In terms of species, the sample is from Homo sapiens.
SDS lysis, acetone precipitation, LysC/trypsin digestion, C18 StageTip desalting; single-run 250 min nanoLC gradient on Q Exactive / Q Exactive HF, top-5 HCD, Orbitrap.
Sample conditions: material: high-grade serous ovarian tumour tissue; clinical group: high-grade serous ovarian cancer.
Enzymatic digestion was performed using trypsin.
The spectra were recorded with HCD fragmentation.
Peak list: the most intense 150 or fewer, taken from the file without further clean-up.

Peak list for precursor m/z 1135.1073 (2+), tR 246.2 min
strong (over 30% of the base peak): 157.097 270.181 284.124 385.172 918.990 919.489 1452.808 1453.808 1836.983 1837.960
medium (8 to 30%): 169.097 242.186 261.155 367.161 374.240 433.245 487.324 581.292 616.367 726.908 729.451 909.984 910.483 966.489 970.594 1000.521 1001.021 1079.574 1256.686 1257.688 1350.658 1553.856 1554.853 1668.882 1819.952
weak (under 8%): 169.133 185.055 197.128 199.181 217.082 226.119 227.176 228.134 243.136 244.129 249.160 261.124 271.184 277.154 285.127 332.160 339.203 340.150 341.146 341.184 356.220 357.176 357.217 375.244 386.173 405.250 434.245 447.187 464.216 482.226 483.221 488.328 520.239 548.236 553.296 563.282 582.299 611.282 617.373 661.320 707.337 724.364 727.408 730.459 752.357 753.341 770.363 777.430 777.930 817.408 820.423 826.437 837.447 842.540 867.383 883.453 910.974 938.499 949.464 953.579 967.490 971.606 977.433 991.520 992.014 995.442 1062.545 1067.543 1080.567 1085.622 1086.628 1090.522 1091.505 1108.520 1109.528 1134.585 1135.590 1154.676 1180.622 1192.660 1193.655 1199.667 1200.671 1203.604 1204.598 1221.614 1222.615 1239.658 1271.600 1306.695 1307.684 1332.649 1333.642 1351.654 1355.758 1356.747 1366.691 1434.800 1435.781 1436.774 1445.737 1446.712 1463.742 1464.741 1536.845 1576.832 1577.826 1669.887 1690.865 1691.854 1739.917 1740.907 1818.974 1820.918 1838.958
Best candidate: [+43.0058]-LLYPADTPVGNDQLLEILNK
Certainty: 99%
PTMs: carbamylation on the N-terminus
Intensity explained: 78%
Bonds covered: 18 of 19
Source protein: Periostin (POSTN, Q15063)
Protein positions: 627-646
Fragment assignments:
| m/z | ion |
|---|---|
| 157.097 | b1+ |
| 169.097 | internal-PA |
| 169.133 | internal-PV-CO |
| 197.128 | internal-PV |
| 199.181 | internal-LL-CO |
| 217.082 | internal-DT |
| 227.176 | internal-LL |
| 228.134 | internal-LN |
| 242.186 | a2+ |
| 243.136 | internal-LE |
| 244.129 | y2-NH3+ |
| 249.160 | internal-LY-CO |
| 261.124 | internal-YP |
| 261.155 | y2+ |
| 270.181 | b2+ |
| 271.184 | b2+ M+1 |
| 277.154 | internal-LY |
| 284.124 | internal-PAD |
| 285.127 | internal-PAD M+1 |
| 332.160 | internal-YPA |
| 356.220 | internal-LLE |
| 357.176 | internal-DQL |
| 357.217 | y3-NH3+ |
| 374.240 | y3+ |
| 375.244 | y3+ M+1 |
| 385.172 | internal-PADT |
| 386.173 | internal-PADT M+1 |
| 405.250 | a3+ |
| 433.245 | b3+ |
| 434.245 | b3+ M+1 |
| 447.187 | internal-YPAD |
| 482.226 | internal-PADTP |
| 483.221 | internal-PVGND |
| 487.324 | y4+ |
| 488.328 | y4+ M+1 |
| 581.292 | internal-PADTPV |
| 582.299 | internal-PADTPV M+1 |
| 611.282 | internal-PVGNDQ |
| 616.367 | y5+ |
| 617.373 | y5+ M+1 |
| 726.908 | y13++ |
| 727.408 | y13++ M+1 |
| 729.451 | y6+ |
| 730.459 | y6+ M+1 |
| 777.430 | y14++ |
| 777.930 | y14++ M+1 |
| 817.408 | b7+ |
| 826.437 | y15-NH3++ |
| 842.540 | y7+ |
| 909.984 | y17-H2O++ |
| 910.483 | y17-H2O++ M+1 |
| 918.990 | y17++ |
| 919.489 | y17++ M+1 |
| 970.594 | y8+ |
| 971.606 | y8+ M+1 |
| 991.520 | y18-H2O++ |
| 992.014 | y18-H2O++ M+1 |
| 1000.521 | y18++ |
| 1001.021 | y18++ M+1 |
| 1085.622 | y9+ |
| 1086.628 | y9+ M+1 |
| 1199.667 | y10+ |
| 1200.671 | y10+ M+1 |
| 1239.658 | y11-NH3+ |
| 1256.686 | y11+ |
| 1257.688 | y11+ M+1 |
| 1355.758 | y12+ |
| 1434.800 | y13-H2O+ |
| 1435.781 | y13-NH3+ |
| 1436.774 | y13-NH3+ M+1 |
| 1452.808 | y13+ |
| 1453.808 | y13+ M+1 |
| 1553.856 | y14+ |
| 1554.853 | y14+ M+1 |
| 1668.882 | y15+ |
| 1669.887 | y15+ M+1 |
| 1739.917 | y16+ |
| 1740.907 | y16+ M+1 |
| 1818.974 | y17-H2O+ |
| 1819.952 | y17-NH3+ |
| 1836.983 | y17+ |